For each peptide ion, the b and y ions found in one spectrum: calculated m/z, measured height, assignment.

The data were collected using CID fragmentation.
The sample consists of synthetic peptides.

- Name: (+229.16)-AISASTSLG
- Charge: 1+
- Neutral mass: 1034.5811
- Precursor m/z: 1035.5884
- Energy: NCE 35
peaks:
  m/z: 301.207, height: 7.7, ann: b1
  m/z: 414.291, height: 29.5, ann: b2
  m/z: 501.323, height: 29.5, ann: b3
  m/z: 572.361, height: 38.5, ann: b4
  m/z: 659.393, height: 44.9, ann: b5
  m/z: 760.440, height: 44.9, ann: b6
  m/z: 847.472, height: 97.4, ann: b7
  m/z: 960.556, height: 100.0, ann: b8
//

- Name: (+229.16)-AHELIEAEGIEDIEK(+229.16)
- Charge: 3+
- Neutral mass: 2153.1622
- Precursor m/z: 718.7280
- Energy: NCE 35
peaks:
  m/z: 340.700, height: 3.0, ann: b4++
  m/z: 376.276, height: 28.0, ann: y1
  m/z: 397.242, height: 2.0, ann: b5++
  m/z: 461.763, height: 9.0, ann: b6++
  m/z: 488.282, height: 2.0, ann: y6++
  m/z: 497.282, height: 18.0, ann: b7++
  m/z: 505.318, height: 70.0, ann: y2
  m/z: 516.792, height: 2.0, ann: y7++
  m/z: 561.803, height: 30.0, ann: b8++
  m/z: 567.309, height: 2.0, ann: b3
  m/z: 581.314, height: 3.0, ann: y8++
  m/z: 590.314, height: 92.0, ann: b9++
  m/z: 616.832, height: 1.0, ann: y9++
  m/z: 618.402, height: 18.0, ann: y3
  m/z: 646.856, height: 48.0, ann: b10++
  m/z: 680.393, height: 4.0, ann: b4
  m/z: 681.354, height: 2.0, ann: y10++
  m/z: 711.377, height: 1.0, ann: b11++
  m/z: 733.429, height: 27.0, ann: y4
  m/z: 768.891, height: 77.0, ann: b12++
  m/z: 793.477, height: 8.0, ann: b5
  m/z: 794.438, height: 2.0, ann: y12++
  m/z: 825.433, height: 100.0, ann: b13++
  m/z: 862.472, height: 40.0, ann: y5
  m/z: 889.954, height: 54.0, ann: b14++
  m/z: 922.520, height: 7.0, ann: b6
  m/z: 975.556, height: 4.0, ann: y6
  m/z: 993.557, height: 5.0, ann: b7
  m/z: 1032.578, height: 9.0, ann: y7
  m/z: 1122.599, height: 5.0, ann: b8
  m/z: 1161.620, height: 2.0, ann: y8
  m/z: 1179.621, height: 3.0, ann: b9
  m/z: 1292.705, height: 2.0, ann: b10
//

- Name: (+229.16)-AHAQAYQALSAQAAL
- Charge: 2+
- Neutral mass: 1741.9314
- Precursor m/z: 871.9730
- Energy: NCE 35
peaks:
  m/z: 438.266, height: 1.0, ann: b2
  m/z: 500.264, height: 8.0, ann: b7++
  m/z: 509.303, height: 1.0, ann: b3
  m/z: 535.783, height: 26.0, ann: b8++
  m/z: 592.325, height: 16.0, ann: b9++
  m/z: 635.841, height: 9.0, ann: b10++
  m/z: 637.362, height: 4.0, ann: b4
  m/z: 671.359, height: 3.0, ann: b11++
  m/z: 708.399, height: 5.0, ann: b5
  m/z: 721.873, height: 1.0, ann: y14++
  m/z: 735.389, height: 27.0, ann: b12++
  m/z: 770.907, height: 100.0, ann: b13++
  m/z: 806.426, height: 47.0, ann: b14++
  m/z: 999.521, height: 7.0, ann: b7
  m/z: 1070.558, height: 7.0, ann: b8
  m/z: 1183.642, height: 15.0, ann: b9
  m/z: 1270.674, height: 3.0, ann: b10
  m/z: 1341.711, height: 4.0, ann: b11
//

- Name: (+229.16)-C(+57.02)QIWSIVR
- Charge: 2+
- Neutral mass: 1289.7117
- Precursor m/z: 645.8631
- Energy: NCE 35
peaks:
  m/z: 274.187, height: 6.2, ann: y2
  m/z: 330.695, height: 2.1, ann: y5++
  m/z: 387.271, height: 6.2, ann: y3
  m/z: 390.201, height: 31.2, ann: b1
  m/z: 474.303, height: 22.9, ann: y4
  m/z: 518.259, height: 54.2, ann: b2
  m/z: 631.344, height: 100.0, ann: b3
  m/z: 660.383, height: 35.4, ann: y5
  m/z: 773.467, height: 31.2, ann: y6
  m/z: 817.423, height: 43.8, ann: b4
  m/z: 901.525, height: 45.8, ann: y7
  m/z: 904.455, height: 58.3, ann: b5
  m/z: 1017.539, height: 50.0, ann: b6
  m/z: 1116.607, height: 70.8, ann: b7
//

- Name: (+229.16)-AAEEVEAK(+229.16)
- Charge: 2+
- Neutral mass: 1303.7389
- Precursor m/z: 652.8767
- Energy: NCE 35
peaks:
  m/z: 301.207, height: 25.0, ann: b1
  m/z: 338.216, height: 3.0, ann: y4++
  m/z: 372.244, height: 25.0, ann: b2
  m/z: 376.276, height: 59.0, ann: y1
  m/z: 402.737, height: 3.0, ann: y5++
  m/z: 447.313, height: 80.0, ann: y2
  m/z: 501.287, height: 50.0, ann: b3
  m/z: 502.777, height: 5.0, ann: y7++
  m/z: 576.355, height: 42.0, ann: y3
  m/z: 630.330, height: 100.0, ann: b4
  m/z: 675.424, height: 50.0, ann: y4
  m/z: 729.398, height: 44.0, ann: b5
  m/z: 804.466, height: 50.0, ann: y5
  m/z: 858.441, height: 83.0, ann: b6
  m/z: 929.478, height: 48.0, ann: b7
  m/z: 933.509, height: 40.0, ann: y6
  m/z: 1004.546, height: 46.0, ann: y7
//

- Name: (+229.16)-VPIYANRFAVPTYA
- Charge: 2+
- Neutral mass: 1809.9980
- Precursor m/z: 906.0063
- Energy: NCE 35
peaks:
  m/z: 329.239, height: 22.0, ann: b1
  m/z: 451.219, height: 11.0, ann: y4
  m/z: 522.314, height: 2.0, ann: b7++
  m/z: 539.375, height: 3.0, ann: b3
  m/z: 550.287, height: 1.0, ann: y5
  m/z: 595.848, height: 2.0, ann: b8++
  m/z: 631.366, height: 8.0, ann: b9++
  m/z: 680.901, height: 23.0, ann: b10++
  m/z: 702.439, height: 4.0, ann: b4
  m/z: 729.427, height: 3.0, ann: b11++
  m/z: 741.891, height: 1.0, ann: y13++
  m/z: 773.476, height: 3.0, ann: b5
  m/z: 779.951, height: 12.0, ann: b12++
  m/z: 861.482, height: 17.0, ann: b13++
  m/z: 887.519, height: 3.0, ann: b6
  m/z: 924.494, height: 1.0, ann: y8
  m/z: 1038.537, height: 3.0, ann: y9
  m/z: 1043.620, height: 2.0, ann: b7
  m/z: 1109.574, height: 5.0, ann: y10
  m/z: 1261.725, height: 4.0, ann: b9
  m/z: 1272.637, height: 6.0, ann: y11
  m/z: 1360.794, height: 30.0, ann: b10
  m/z: 1385.721, height: 1.0, ann: y12
  m/z: 1482.774, height: 100.0, ann: y13
//

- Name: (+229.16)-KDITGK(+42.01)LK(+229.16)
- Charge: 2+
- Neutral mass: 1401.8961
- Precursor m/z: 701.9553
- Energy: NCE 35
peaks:
  m/z: 358.747, height: 16.0, ann: y4++
  m/z: 376.276, height: 58.0, ann: y1
  m/z: 457.779, height: 3.0, ann: b6++
  m/z: 473.292, height: 100.0, ann: b2
  m/z: 489.360, height: 27.0, ann: y2
  m/z: 514.321, height: 3.0, ann: b7++
  m/z: 523.326, height: 7.0, ann: y7++
  m/z: 586.376, height: 13.0, ann: b3
  m/z: 659.465, height: 18.0, ann: y3
  m/z: 687.424, height: 15.0, ann: b4
  m/z: 716.487, height: 23.0, ann: y4
  m/z: 744.445, height: 6.0, ann: b5
  m/z: 817.534, height: 22.0, ann: y5
  m/z: 914.551, height: 28.0, ann: b6
  m/z: 930.619, height: 93.0, ann: y6
  m/z: 1027.635, height: 37.0, ann: b7
  m/z: 1045.646, height: 18.0, ann: y7
//

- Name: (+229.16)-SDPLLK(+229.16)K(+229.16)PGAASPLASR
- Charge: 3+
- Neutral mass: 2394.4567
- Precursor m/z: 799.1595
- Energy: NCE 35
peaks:
  m/z: 317.202, height: 3.5, ann: b1
  m/z: 432.229, height: 56.5, ann: b2
  m/z: 529.282, height: 2.4, ann: b3
  m/z: 543.325, height: 3.5, ann: y5
  m/z: 556.858, height: 3.5, ann: b6++
  m/z: 630.357, height: 5.9, ann: y6
  m/z: 642.366, height: 10.6, ann: b4
  m/z: 701.394, height: 4.7, ann: y7
  m/z: 735.487, height: 38.8, ann: b7++
  m/z: 755.450, height: 4.7, ann: b5
  m/z: 772.431, height: 4.7, ann: y8
  m/z: 784.013, height: 5.9, ann: b8++
  m/z: 812.524, height: 2.4, ann: b9++
  m/z: 821.014, height: 5.9, ann: y12++
  m/z: 829.453, height: 3.5, ann: y9
  m/z: 848.042, height: 5.9, ann: b10++
  m/z: 877.556, height: 9.4, ann: y13++
  m/z: 883.561, height: 4.7, ann: b11++
  m/z: 926.505, height: 38.8, ann: y10
  m/z: 934.098, height: 2.4, ann: y14++
  m/z: 982.625, height: 100.0, ann: y15++
  m/z: 1032.145, height: 5.9, ann: b14++
  m/z: 1040.138, height: 4.7, ann: y16++
  m/z: 1067.664, height: 4.7, ann: b15++
  m/z: 1111.180, height: 9.4, ann: b16++
  m/z: 1112.708, height: 5.9, ann: b6
  m/z: 1283.763, height: 3.5, ann: y11
//